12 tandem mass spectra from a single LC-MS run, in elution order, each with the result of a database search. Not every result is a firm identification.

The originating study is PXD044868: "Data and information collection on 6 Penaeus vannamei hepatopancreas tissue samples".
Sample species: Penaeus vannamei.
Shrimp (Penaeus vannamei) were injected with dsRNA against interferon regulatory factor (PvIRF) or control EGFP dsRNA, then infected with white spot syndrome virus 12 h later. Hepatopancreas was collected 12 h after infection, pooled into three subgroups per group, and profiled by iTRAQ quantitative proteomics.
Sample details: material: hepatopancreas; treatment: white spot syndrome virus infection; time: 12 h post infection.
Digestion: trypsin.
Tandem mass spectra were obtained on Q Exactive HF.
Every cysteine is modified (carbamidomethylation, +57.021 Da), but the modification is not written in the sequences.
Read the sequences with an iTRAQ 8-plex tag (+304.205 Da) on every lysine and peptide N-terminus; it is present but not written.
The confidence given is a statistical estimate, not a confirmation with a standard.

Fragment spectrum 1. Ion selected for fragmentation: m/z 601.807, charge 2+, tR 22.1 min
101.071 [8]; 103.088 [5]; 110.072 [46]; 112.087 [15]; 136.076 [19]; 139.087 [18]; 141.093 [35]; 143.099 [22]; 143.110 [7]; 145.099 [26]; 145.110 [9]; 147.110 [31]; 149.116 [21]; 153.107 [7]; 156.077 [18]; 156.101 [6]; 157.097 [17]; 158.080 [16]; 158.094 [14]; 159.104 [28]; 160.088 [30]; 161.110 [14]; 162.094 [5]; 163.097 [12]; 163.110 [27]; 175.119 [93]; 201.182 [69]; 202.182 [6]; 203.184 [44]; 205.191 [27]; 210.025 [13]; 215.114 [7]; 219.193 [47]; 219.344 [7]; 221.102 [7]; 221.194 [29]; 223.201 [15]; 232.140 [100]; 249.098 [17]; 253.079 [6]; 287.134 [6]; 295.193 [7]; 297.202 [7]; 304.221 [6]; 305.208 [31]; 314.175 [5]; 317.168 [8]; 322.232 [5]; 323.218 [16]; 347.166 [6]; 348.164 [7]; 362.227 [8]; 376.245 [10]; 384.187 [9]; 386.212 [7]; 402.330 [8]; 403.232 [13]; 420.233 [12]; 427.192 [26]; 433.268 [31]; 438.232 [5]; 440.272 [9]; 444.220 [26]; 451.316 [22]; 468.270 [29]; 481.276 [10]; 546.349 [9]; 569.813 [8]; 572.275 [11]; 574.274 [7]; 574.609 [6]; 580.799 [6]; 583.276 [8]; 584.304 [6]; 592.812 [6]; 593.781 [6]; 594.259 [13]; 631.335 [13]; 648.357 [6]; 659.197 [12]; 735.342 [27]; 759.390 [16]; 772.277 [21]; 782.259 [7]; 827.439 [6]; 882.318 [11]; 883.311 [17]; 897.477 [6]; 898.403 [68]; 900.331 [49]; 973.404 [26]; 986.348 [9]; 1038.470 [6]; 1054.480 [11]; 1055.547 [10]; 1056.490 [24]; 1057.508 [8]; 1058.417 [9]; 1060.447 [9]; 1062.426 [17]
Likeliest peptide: YYQPGDR
Confidence: 0.95
Lower-ranked matches: none
Modifications: only the fixed ones | Bonds covered: 5 of 6 | Order not shown by the fragments: G5-D6
Labelled peaks:
101.071 imm Q
112.087 imm R-NH3
136.076 imm Y
158.094 y1-NH3
175.119 y1
347.166 y3
427.192 y4-NH3
440.272 a1
444.220 y4
468.270 b1
572.275 y5
592.812 prec-H2O^2+
631.335 b2
735.342 y6
759.390 b3

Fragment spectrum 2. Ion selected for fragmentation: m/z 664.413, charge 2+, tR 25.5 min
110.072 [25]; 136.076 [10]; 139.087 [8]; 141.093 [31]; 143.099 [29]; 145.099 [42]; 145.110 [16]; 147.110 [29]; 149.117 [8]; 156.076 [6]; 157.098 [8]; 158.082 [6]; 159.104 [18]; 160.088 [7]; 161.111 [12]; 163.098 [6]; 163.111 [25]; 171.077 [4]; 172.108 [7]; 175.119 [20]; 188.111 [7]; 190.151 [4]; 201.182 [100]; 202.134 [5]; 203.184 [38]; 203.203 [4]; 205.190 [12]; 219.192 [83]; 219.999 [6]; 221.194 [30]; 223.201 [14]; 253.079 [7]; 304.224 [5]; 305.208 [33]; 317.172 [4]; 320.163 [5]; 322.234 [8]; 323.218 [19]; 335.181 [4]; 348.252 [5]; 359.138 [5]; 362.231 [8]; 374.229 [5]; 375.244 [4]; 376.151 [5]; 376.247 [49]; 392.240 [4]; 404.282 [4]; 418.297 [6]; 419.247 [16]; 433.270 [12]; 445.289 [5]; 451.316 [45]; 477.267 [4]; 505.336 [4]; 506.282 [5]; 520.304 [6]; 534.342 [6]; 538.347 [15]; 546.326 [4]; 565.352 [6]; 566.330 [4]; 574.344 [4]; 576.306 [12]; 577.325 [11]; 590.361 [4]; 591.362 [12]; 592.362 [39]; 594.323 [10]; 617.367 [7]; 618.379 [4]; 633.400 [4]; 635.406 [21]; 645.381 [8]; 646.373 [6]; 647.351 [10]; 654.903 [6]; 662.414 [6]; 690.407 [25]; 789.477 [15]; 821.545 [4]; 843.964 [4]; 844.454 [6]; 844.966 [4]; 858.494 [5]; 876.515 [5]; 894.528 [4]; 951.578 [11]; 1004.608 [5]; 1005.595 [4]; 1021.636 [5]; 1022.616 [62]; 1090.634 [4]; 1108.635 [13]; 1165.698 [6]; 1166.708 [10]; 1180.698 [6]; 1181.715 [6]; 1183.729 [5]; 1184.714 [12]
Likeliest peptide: AGSGLVSK at M+1
Confidence: 0.99
Lower-ranked matches: none
Modifications: only the fixed ones | Bonds covered: 7 of 7 | Order not shown by the fragments: none
Labelled peaks:
348.252 a1
376.247 b1
433.270 b2
451.316 y1
520.304 b3
538.347 y2
577.325 b4
654.903 prec-H2O^2+
662.414 a5
690.407 b5
789.477 b6
858.494 b7-H2O
876.515 b7
951.578 y7

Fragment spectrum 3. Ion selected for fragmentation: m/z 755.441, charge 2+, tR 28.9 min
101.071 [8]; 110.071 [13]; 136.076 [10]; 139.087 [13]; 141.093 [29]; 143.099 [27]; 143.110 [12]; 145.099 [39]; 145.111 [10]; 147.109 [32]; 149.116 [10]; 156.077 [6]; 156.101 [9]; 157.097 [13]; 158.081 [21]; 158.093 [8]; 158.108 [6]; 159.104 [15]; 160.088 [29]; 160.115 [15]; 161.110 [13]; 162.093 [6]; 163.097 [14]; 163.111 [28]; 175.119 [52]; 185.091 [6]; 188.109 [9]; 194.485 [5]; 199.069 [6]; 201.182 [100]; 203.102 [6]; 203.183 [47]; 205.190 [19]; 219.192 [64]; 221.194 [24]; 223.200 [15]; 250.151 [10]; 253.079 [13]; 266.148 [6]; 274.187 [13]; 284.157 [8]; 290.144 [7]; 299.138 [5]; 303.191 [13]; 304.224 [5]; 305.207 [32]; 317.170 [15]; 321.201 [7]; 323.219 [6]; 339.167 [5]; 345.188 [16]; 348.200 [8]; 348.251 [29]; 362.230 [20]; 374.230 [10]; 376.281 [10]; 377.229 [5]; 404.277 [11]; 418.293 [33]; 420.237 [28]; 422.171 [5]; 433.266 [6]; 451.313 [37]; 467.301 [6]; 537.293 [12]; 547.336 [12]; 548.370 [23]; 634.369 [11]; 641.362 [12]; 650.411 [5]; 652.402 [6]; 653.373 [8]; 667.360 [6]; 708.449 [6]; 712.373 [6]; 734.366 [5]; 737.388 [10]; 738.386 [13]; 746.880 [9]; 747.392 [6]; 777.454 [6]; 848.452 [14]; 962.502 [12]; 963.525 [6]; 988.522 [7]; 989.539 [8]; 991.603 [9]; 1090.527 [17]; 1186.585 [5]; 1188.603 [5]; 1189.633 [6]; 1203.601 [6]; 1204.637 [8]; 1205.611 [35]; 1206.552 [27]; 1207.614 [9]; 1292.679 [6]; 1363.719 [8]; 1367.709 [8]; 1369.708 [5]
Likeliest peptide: IESVDNPK
Confidence: 0.85
Lower-ranked matches: none
Modifications: only the fixed ones | Bonds covered: 7 of 7 | Order not shown by the fragments: none
Labelled peaks:
418.293 b1
451.313 y1
547.336 b2
548.370 y2
634.369 b3
777.454 y4
848.452 b5
962.502 b6
963.525 y6

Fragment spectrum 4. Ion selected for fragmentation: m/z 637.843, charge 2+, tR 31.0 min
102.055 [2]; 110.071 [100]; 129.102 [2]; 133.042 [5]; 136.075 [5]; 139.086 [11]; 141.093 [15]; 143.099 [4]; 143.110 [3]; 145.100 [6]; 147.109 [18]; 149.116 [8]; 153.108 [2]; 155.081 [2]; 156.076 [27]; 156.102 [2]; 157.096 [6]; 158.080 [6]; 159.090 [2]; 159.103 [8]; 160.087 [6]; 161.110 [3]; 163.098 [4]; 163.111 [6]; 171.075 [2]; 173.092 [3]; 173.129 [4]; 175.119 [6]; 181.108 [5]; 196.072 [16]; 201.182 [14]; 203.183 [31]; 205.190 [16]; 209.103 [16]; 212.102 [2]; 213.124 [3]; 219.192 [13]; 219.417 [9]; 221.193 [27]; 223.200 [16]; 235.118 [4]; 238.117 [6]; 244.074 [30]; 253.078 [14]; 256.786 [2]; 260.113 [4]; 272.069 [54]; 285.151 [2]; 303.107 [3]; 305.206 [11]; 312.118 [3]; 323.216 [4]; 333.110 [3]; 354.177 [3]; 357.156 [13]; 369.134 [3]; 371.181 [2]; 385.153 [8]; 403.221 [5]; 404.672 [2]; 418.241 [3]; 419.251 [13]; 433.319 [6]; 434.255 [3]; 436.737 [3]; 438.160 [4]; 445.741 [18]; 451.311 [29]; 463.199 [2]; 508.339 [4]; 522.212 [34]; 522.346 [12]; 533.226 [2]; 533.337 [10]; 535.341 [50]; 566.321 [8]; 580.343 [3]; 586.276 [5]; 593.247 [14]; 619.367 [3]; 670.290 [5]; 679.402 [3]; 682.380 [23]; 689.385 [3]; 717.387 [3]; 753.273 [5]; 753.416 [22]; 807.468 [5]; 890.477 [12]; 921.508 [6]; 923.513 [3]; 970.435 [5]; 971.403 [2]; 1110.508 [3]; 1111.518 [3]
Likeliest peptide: NFLQNPTH
Confidence: 0.40
Lower-ranked matches: none
Labelled peaks:
110.071 imm H
156.076 y1
354.177 y3
419.251 b1
566.321 b2
679.402 b3
807.468 b4
921.508 b5

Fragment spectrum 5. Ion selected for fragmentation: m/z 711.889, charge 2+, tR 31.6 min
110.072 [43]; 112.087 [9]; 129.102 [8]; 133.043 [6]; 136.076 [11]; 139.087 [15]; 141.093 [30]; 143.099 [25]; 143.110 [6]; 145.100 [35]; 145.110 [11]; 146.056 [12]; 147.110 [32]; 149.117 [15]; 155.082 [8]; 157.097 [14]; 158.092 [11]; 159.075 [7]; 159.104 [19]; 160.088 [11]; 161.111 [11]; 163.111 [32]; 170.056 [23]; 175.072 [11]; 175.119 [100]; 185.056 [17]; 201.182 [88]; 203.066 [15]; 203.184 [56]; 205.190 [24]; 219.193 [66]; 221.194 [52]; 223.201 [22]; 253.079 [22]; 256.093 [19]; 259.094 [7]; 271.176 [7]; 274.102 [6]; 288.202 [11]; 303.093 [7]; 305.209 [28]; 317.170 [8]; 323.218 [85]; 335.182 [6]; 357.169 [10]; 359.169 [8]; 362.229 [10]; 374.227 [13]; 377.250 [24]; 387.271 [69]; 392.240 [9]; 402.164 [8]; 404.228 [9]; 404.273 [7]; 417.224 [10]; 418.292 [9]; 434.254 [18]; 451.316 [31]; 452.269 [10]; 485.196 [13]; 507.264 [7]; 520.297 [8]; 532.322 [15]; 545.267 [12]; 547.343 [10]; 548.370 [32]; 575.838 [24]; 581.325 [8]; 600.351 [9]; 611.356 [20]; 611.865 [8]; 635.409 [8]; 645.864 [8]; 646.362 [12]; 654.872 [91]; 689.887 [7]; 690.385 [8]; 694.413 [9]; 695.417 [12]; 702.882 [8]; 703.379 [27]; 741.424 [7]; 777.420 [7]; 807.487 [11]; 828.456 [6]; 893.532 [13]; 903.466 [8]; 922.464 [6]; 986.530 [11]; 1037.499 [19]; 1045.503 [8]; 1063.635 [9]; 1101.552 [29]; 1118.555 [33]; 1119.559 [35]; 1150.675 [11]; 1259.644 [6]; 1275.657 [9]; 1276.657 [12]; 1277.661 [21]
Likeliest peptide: SQWAIETQR
Confidence: 0.35
Lower-ranked matches: none
Labelled peaks:
112.087 imm R-NH3
158.092 y1-NH3
175.119 y1
392.240 b1
404.228 y3
507.264 y8-H2O^2+
520.297 b2
646.362 y5
702.882 prec-H2O^2+
703.379 prec-NH3^2+
777.420 b4
903.466 y7

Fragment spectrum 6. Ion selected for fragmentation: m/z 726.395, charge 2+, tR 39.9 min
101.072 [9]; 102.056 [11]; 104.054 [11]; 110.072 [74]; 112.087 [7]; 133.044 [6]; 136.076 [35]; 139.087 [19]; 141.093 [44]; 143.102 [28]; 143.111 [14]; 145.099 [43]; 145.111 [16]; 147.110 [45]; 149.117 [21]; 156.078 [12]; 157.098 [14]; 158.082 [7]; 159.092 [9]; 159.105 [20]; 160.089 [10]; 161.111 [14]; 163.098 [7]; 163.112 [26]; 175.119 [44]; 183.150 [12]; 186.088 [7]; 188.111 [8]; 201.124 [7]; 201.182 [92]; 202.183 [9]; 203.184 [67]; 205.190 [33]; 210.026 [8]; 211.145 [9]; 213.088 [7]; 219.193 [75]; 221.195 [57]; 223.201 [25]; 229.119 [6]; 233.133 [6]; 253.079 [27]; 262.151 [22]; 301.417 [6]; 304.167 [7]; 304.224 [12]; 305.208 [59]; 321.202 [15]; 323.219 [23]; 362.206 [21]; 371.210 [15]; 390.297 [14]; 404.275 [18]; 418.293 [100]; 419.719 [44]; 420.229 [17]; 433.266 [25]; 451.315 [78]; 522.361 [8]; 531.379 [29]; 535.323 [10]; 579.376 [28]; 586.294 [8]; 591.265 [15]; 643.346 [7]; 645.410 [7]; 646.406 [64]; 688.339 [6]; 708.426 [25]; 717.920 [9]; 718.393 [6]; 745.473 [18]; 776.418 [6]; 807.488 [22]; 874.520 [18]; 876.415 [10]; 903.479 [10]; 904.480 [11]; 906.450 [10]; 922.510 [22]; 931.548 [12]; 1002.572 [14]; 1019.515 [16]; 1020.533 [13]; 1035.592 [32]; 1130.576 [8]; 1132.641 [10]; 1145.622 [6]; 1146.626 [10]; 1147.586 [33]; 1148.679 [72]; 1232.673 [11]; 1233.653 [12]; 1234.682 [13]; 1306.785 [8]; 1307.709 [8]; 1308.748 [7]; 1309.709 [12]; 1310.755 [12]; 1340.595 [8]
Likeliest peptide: QLMLEAAESR
Confidence: 0.30
Lower-ranked matches: none
Labelled peaks:
101.072 imm Q
102.056 imm E
104.054 imm M
112.087 imm R-NH3
175.119 y1
262.151 y2
433.266 b1
906.450 y8
1019.515 y9

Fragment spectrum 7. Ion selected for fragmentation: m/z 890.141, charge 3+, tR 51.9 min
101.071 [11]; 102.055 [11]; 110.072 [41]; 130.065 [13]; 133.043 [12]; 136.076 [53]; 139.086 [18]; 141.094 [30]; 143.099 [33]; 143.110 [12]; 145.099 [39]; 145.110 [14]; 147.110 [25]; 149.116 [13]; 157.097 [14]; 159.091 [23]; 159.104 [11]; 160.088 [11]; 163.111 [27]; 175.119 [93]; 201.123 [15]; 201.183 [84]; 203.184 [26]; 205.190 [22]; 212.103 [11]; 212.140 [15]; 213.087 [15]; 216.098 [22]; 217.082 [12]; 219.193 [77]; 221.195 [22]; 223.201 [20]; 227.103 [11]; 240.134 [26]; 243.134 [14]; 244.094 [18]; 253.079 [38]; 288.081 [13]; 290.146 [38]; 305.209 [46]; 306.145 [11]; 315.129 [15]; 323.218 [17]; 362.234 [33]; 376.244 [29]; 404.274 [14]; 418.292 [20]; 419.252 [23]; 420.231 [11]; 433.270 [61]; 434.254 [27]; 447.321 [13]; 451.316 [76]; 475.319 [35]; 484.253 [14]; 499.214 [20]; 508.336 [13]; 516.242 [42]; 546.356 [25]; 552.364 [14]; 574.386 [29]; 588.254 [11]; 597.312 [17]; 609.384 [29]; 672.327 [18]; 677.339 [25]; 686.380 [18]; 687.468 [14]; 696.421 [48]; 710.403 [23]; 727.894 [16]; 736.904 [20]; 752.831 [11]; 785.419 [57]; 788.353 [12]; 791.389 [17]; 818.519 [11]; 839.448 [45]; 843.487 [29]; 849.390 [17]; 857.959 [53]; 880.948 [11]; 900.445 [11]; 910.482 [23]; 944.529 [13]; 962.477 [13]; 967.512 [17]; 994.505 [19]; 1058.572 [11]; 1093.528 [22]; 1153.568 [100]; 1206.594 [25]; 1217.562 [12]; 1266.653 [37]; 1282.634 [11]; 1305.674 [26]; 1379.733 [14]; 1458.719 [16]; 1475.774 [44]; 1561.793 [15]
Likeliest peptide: EYLEAGADIIETNTFSGTK at M+1
Confidence: 0.99
Lower-ranked matches: none
Modifications: only the fixed ones | Bonds covered: 16 of 18 | Order not shown by the fragments: A7-D8, E11-T12
Labelled peaks:
102.055 imm E
136.076 imm Y
244.094 internal GAD
305.209 tag ion
315.129 internal AGAD
434.254 b1
451.316 y1
552.364 y2
597.312 b2
609.384 y3
696.421 y4
710.403 b3
839.448 b4
843.487 y5
910.482 b5
944.529 y6
967.512 b6
1058.572 y7
1153.568 b8
1266.653 b9
1379.733 b10

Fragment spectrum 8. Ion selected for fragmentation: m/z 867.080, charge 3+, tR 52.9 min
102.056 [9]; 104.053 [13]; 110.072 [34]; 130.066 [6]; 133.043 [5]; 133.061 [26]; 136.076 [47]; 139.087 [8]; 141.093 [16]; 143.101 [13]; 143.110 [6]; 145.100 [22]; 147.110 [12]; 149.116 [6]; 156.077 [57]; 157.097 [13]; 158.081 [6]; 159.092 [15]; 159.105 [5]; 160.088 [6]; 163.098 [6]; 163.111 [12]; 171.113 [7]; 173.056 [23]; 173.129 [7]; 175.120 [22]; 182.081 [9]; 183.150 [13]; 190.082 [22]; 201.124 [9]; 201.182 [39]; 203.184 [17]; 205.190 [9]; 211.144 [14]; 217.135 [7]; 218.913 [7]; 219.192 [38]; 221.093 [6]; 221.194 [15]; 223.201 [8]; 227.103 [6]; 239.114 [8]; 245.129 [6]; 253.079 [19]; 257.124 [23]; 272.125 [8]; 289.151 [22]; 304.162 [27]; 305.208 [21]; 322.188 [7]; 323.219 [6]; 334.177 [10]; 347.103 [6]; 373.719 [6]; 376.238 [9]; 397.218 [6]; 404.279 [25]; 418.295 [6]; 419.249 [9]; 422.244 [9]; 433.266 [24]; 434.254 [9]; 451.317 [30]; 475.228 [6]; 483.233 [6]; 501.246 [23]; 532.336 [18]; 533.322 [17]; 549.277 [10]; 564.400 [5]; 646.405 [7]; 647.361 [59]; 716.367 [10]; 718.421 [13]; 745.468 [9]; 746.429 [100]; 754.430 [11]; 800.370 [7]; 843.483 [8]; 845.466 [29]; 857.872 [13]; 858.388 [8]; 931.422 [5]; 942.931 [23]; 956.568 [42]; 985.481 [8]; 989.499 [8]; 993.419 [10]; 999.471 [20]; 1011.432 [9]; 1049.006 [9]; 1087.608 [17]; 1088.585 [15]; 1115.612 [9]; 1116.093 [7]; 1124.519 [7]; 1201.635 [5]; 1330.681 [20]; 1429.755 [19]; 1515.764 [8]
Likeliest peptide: QVDVPIMTNDDCDAVYGIVGN
Confidence: 0.99
Lower-ranked matches: none
Modifications: only the fixed ones | Bonds covered: 10 of 20 | Order not shown by the fragments: T8-I18
Labelled peaks:
104.053 imm M
133.043 imm C(cam)
133.061 y1
136.076 imm Y
173.056 y2-NH3
190.082 y2
272.125 y3-NH3
289.151 y3
305.208 tag ion
334.177 internal AVY
347.103 internal CDA
433.266 b1
532.336 b2
647.361 b3
746.429 b4
843.483 b5
956.568 b6
1087.608 b7

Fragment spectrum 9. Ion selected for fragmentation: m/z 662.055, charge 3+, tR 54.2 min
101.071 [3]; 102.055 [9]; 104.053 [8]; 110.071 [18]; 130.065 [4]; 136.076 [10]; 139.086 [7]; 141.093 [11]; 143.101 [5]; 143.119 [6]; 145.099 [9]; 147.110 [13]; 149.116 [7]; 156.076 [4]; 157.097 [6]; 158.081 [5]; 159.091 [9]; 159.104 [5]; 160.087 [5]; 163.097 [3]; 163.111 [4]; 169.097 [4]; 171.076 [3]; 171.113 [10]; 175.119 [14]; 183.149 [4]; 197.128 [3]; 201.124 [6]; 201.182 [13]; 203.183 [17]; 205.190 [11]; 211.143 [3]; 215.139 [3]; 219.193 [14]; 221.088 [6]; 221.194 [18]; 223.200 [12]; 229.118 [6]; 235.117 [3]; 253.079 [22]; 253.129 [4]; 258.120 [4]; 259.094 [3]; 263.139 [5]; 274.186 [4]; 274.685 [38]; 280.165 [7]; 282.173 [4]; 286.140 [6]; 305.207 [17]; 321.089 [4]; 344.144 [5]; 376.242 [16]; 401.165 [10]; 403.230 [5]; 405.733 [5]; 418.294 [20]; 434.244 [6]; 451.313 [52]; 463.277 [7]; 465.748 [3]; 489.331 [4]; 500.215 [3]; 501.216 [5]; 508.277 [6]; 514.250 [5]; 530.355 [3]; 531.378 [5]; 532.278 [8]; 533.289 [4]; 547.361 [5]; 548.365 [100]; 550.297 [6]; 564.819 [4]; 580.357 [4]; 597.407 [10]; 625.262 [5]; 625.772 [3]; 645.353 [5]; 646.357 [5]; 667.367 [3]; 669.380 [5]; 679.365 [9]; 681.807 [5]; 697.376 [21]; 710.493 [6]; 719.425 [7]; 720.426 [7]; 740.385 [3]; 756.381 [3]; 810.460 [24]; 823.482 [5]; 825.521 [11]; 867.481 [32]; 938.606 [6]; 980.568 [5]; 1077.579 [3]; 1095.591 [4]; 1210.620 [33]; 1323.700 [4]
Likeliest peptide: ASSFLGLDDIIPK
Confidence: 0.99
Lower-ranked matches: none
Modifications: only the fixed ones | Bonds covered: 11 of 12 | Order not shown by the fragments: S3-F4
Labelled peaks:
274.685 y2^2+
286.140 internal GLD
344.144 internal LDD
376.242 b1
401.165 internal GLDD
451.313 y1
463.277 b2
530.355 y2-H2O
548.365 y2
669.380 a4
679.365 b4-H2O
697.376 b4
810.460 b5
867.481 b6
980.568 b7
1077.579 b8-H2O
1095.591 b8
1210.620 b9
1323.700 b10

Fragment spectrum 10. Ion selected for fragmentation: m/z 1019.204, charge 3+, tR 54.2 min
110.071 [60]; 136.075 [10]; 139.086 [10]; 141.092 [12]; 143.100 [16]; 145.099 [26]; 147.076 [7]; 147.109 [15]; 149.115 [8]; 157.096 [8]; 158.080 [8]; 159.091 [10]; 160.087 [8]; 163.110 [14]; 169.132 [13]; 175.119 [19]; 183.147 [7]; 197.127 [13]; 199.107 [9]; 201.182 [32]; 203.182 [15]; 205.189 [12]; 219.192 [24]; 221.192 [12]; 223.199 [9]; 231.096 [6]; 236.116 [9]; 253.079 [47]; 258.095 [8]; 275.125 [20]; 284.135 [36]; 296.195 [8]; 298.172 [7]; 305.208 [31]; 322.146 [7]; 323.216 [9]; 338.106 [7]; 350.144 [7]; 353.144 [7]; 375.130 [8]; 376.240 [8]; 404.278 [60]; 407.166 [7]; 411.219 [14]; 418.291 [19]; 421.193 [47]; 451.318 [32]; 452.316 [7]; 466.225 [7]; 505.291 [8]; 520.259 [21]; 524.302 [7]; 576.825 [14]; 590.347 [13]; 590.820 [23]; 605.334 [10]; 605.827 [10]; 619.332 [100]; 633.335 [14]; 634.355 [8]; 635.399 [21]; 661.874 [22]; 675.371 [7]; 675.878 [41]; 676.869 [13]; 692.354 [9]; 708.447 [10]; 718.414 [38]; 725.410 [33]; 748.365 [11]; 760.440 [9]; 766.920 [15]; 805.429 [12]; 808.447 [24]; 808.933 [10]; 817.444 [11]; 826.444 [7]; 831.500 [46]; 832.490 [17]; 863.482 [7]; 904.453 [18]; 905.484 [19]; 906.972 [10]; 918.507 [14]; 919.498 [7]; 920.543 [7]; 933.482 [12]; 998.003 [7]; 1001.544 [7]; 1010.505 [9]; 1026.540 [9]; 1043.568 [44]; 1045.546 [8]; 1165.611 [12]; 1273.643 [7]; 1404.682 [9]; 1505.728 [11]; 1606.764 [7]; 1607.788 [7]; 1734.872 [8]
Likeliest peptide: VWQIPDHGLVTTMTEPVVDLVHHQ
Confidence: 0.99
Lower-ranked matches: none
Modifications: only the fixed ones | Bonds covered: 18 of 23 | Order not shown by the fragments: P5-D6, T14-V18
Labelled peaks:
110.071 imm H
147.076 y1
159.091 imm W
169.132 internal PV-CO
197.127 internal PV
231.096 internal TE
275.125 internal HH
284.135 y2
296.195 internal PVV
305.208 tag ion
350.144 internal PDH
404.278 b1
407.166 internal PDHG
411.219 internal PVVD
421.193 y3
520.259 y4
524.302 internal PVVDL
590.347 b2
590.820 b7^2+
619.332 b8^2+
633.335 y5
675.878 b9^2+
718.414 b3
725.410 b10^2+
748.365 y6
766.920 b11-H2O^2+
817.444 b12-H2O^2+
826.444 b12^2+
831.500 b4
933.482 b14-H2O^2+
998.003 b15-H2O^2+
1026.540 b6-NH3
1043.568 b6
1273.643 y11
1404.682 y12
1505.728 y13
1606.764 y14

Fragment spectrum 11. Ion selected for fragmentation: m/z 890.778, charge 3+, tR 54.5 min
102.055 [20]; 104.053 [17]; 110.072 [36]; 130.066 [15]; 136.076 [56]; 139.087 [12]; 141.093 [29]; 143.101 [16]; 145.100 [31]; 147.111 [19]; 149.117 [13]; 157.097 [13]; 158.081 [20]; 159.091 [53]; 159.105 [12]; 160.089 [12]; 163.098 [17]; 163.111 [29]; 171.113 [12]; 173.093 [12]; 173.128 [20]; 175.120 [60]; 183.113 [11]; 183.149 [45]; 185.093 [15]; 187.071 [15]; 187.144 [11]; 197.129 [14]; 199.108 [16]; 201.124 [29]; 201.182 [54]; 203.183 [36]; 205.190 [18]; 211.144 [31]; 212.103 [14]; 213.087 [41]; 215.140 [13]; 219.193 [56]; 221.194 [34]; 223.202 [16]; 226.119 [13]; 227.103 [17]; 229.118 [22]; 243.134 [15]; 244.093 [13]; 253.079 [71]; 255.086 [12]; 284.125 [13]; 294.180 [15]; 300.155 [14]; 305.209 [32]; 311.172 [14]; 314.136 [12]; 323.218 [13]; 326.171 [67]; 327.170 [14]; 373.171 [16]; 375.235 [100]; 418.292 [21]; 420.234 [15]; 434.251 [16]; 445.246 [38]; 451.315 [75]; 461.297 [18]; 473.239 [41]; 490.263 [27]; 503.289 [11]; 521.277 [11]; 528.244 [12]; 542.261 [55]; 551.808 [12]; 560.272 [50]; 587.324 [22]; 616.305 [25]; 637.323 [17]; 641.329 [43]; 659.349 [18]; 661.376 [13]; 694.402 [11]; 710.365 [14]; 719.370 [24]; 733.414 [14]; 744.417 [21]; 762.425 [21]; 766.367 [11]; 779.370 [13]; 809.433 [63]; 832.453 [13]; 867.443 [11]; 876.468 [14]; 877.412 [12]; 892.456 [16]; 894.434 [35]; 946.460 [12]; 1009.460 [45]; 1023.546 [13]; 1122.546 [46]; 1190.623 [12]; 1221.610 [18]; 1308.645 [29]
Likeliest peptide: EWIGTLEGMTADETLSETQVR
Confidence: 0.50
Lower-ranked matches: none
Labelled peaks:
102.055 imm E
104.053 imm M
159.091 imm W
175.120 y1
305.209 tag ion
434.251 b1
503.289 y4
616.305 y11-NH3^2+
719.370 y6
733.414 b3
832.453 y7
1190.623 b8

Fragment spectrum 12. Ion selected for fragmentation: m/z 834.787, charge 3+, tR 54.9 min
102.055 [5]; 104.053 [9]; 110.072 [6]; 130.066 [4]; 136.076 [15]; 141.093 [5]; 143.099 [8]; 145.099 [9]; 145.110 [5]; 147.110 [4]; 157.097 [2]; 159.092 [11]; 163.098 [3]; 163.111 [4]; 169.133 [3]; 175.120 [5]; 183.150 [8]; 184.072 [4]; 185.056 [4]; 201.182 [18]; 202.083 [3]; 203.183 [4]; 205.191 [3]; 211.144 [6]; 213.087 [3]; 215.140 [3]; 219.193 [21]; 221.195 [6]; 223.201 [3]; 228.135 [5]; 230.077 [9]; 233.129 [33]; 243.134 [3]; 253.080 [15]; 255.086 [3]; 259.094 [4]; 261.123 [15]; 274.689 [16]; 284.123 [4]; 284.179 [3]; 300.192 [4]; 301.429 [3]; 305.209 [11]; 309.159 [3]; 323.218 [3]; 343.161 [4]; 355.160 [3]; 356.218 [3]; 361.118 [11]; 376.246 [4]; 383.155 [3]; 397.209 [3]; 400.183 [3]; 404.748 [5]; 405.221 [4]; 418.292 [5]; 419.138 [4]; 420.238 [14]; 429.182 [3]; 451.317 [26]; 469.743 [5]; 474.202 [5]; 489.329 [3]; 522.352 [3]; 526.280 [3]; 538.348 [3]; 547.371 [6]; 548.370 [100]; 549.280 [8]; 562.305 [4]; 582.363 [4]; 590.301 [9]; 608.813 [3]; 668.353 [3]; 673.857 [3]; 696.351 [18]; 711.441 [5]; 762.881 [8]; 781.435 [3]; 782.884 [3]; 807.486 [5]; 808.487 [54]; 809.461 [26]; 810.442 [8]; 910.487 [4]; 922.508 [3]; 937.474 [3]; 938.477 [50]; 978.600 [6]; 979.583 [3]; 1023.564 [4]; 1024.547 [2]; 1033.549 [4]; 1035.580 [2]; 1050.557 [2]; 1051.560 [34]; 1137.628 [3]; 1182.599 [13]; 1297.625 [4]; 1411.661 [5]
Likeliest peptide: DEFIEIMN(deam)NLGLPYPK
Confidence: 0.85
Lower-ranked matches: DEFIEIMNN(deam)LGLPYPK [0.15]
Too few site-determining ions to place the modification firmly.
Modifications: deamidation on N8 | Bonds covered: 13 of 15 | Order not shown by the fragments: I4-E5, G11-L12
Labelled peaks (best match):
102.055 imm E
104.053 imm M
136.076 imm Y
183.150 internal LP-CO
202.083 internal N(deam)N-CO
211.144 internal LP
215.140 internal IE-CO
228.135 internal NL
230.077 internal N(deam)N
233.129 internal PY-CO
243.134 internal IE
261.123 internal PY
274.689 y2^2+
305.209 tag ion
343.161 internal N(deam)NL
356.218 y3^2+
361.118 internal MN(deam)N
400.183 internal N(deam)NLG
404.748 y4^2+
420.238 b1
451.317 y1
474.202 internal IMN(deam)N
548.370 y2
549.280 b2
668.353 a3
696.351 b3
711.441 y3
808.487 y4
938.477 b5
978.600 y6
1023.564 a6
1033.549 b6-H2O
1051.560 b6
1182.599 b7
1297.625 b8
1411.661 b9